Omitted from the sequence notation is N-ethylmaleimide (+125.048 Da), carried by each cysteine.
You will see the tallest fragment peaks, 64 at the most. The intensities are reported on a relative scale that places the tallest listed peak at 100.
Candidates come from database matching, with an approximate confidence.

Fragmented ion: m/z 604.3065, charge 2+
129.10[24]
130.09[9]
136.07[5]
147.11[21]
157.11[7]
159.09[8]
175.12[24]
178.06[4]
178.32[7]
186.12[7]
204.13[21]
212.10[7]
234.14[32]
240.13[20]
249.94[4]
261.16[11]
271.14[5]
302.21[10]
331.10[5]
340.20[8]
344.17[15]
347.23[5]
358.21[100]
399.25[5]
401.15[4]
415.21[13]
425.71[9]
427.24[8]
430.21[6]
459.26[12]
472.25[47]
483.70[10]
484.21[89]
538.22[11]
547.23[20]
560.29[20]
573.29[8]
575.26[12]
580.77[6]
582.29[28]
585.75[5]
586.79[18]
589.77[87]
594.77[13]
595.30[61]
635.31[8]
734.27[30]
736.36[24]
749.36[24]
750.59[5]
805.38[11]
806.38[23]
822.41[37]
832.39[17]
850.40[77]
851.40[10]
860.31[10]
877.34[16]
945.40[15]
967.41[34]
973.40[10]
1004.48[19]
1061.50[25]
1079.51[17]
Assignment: RSLDYNTPGGK
P(correct): 99%
Bonds covered: 8 of 10 | Order taken from the database: R1-L3
Peak assignments: 147.11 [y1+]; 204.13 [y2+]; 261.16 [y3+]; 358.21 [y4+]; 459.26 [y5+]; 573.29 [y6+]; 736.36 [y7+]; 851.40 [y8+]; 472.25 [b4+]; 635.31 [b5+]; 749.36 [b6+]; 850.40 [b7+]; 425.71 [b7++]; 1004.48 [b9+]; 1061.50 [b10+]; 129.10 [y1-H2O+]; 130.09 [y1-NH3+]; 186.12 [y2-H2O+]; 340.20 [b3-NH3+]; 832.39 [b7-H2O+]; 822.41 [a7+]; 595.30 [precursor-H2O++]; 212.10 [int. PGG]; 136.07 [Imm-Y]

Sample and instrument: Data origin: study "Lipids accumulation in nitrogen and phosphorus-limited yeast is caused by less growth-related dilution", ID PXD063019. The study covers Yarrowia lipolytica and Rhodotorula toruloides. Conditions of this sample: strain: IFO0880; material: cells; method: label-free data-dependent acquisition, Orbitrap Fusion Lumos. enzyme=trypsin. Precursor fragmentation: HCD.